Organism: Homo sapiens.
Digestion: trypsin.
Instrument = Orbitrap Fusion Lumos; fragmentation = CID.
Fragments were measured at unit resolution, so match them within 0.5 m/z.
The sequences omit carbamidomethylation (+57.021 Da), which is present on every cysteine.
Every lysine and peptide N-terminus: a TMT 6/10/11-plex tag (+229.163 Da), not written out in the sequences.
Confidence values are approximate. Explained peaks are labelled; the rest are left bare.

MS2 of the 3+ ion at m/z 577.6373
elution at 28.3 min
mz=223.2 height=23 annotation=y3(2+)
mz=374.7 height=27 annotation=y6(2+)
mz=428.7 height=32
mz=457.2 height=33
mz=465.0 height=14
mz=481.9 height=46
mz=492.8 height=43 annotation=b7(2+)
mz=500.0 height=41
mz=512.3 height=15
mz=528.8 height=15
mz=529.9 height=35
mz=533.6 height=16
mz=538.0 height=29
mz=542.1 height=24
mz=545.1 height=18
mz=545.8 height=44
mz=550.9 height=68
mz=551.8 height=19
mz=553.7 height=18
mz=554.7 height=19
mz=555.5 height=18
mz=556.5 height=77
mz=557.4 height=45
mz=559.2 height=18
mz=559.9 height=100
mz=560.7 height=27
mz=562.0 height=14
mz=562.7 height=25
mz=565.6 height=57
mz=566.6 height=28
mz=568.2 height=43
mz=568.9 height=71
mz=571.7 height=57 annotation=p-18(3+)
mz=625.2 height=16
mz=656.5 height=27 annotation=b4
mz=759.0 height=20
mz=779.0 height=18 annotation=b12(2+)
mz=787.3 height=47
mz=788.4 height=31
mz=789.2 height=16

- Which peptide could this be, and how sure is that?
  QQAVPTESTDNRR
Chance of being right: 0.99